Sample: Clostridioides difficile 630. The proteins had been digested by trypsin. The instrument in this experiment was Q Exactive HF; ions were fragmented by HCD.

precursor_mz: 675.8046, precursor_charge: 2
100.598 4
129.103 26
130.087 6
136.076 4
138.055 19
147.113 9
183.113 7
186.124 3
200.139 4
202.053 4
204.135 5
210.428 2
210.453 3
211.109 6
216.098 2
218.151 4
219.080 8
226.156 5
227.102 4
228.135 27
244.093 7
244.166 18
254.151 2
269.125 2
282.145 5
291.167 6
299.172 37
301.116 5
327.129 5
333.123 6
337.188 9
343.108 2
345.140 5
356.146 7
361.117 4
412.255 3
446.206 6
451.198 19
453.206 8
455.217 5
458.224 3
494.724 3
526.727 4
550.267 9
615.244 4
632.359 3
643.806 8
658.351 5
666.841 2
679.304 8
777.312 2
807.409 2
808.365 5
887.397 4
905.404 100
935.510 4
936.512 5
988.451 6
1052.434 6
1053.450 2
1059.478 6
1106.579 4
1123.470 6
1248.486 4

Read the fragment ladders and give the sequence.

The precursor at m/z 675.8046, charge 2+, has a neutral mass of 1349.595 Da.

Stepping through the y ions from the C-terminus, beginning from water plus a proton (19.018):
y1 147.113: +128.095 = K
y2 204.135: +57.022 = G
y3 291.167: +87.032 = S
y4 451.198: +160.031 = C(+57.02)
y5 550.267: +99.069 = V
y6 679.304: +129.037 = E
y8 905.404: +226.100 = a gap that could be E + P
y9 1052.434: +147.030 = M(+15.99)
y10 1123.470: +71.036 = A
Mass difference, last y ion to MH+: 227.13 = a gap that could be A + R, or L/I + N, or Q + V

The b series is read from the N-terminus and starts from a proton (1.007):
b2 228.135: +227.128 = a gap that could be A + R, or L/I + N, or Q + V
b3 299.172: +71.037 = A
b4 446.206: +147.034 = M(+15.99)

What the steps support is [227.128 Da]AM[Oxidation][226.100 Da]EVC[Carbamidomethyl]SGK; they leave the rest open.

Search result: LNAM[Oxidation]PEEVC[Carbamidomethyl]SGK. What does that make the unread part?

227.128 Da is LN, whose residues add up to 227.127.
226.100 Da is PE, whose residues add up to 226.095.
Calculated mass 1349.596 Da; observed 1349.595 Da.

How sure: high, 99%
Ion assignments: y1 = 147.113 | y2 = 204.135 | y3 = 291.167 | y4 = 451.198 | y5 = 550.267 | y6 = 679.304 | y8 = 905.404 | y8++ = 453.206 | y9 = 1052.434 | y9++ = 526.727 | y10 = 1123.470 | b2 = 228.135 | b3 = 299.172 | b4 = 446.206 | y1-H2O = 129.103 | y1-NH3 = 130.087 | y2-H2O = 186.124 | y8-H2O = 887.397 | y9-CH4SO++ = 494.724 | y10-CH4SO = 1059.478 | b2-NH3 = 211.109 | b3-NH3 = 282.145 | a2 = 200.139 | parent-CH4SO++ = 643.806 | internal AM[Oxidation] = 219.080 | internal PE = 227.102 | internal NAM[Oxidation] = 333.123 | internal PEE = 356.146 | internal PEEV = 455.217 | internal PEEVC[Carbamidomethyl] = 615.244